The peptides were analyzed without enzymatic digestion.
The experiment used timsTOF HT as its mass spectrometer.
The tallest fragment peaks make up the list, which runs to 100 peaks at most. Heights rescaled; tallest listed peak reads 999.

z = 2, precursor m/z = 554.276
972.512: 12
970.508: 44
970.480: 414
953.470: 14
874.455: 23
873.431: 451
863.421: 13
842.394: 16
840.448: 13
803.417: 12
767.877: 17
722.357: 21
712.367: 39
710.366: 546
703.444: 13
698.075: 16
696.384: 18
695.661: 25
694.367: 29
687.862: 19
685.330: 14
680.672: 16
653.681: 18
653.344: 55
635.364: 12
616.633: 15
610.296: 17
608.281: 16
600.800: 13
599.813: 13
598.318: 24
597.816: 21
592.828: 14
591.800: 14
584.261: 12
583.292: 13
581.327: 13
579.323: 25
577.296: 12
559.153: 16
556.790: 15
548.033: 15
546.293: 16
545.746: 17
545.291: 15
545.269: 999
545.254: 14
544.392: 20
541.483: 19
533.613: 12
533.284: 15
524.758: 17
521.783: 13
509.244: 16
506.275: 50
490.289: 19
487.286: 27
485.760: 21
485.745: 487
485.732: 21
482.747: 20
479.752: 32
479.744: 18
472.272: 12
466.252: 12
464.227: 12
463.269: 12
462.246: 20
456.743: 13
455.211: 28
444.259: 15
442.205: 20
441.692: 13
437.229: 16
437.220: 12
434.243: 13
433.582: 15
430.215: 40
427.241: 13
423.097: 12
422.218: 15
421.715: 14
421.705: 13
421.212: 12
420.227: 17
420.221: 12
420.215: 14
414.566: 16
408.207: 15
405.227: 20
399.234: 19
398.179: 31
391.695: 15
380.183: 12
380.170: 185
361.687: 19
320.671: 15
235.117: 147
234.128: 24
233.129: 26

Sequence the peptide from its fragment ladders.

The precursor sits at m/z 554.276 with charge 2+, so the neutral mass is 1106.537 Da.

y ladder, starting at 19.018 for water plus a proton, read from the C-terminus:
y(n) 405.227: +386.209 = residues not identified by this step
y(n) 506.275: +101.048 = T
y(n) 653.344: +147.069 = F
y(n) 710.366: +57.022 = G
y(n) 873.431: +163.065 = Y
y(n) 970.480: +97.049 = P
From the final y ion to the whole peptide (MH+): 137.06 = H

The b ladder begins at 1.007 (a proton) and is read from the N-terminus:
b2 235.117: +234.110 = a gap consistent with A + Y, or F + S, or H + P
b3 398.179: +163.062 = Y
b4 455.211: +57.032 = G

Partial sequence: HPYGFT<386.209>.

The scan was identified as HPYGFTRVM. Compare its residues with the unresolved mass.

RVM weighs 386.210, for the gap of 386.209.
Calculated mass 1106.533 Da; observed 1106.537 Da.

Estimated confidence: 0.99
Peak assignments: 545.269 -> precursor-H2O²⁺, 710.366 -> y(6), 485.745 -> y(8)²⁺, 873.431 -> y(7), 970.480 -> y(8), 380.170 -> b(3)-H2O, 235.117 -> b(2), 653.344 -> y(5), 506.275 -> y(4), 430.215 -> b(7)²⁺, 479.752 -> b(8)²⁺, 398.179 -> b(3), 455.211 -> b(4), 405.227 -> y(3), 462.246 -> internal GFTR, 842.394 -> b(7)-NH3, 953.470 -> y(8)-NH3, 421.705 -> b(7)-NH3²⁺, 421.212 -> b(7)-H2O²⁺, 584.261 -> b(5)-H2O, 437.220 -> y(7)²⁺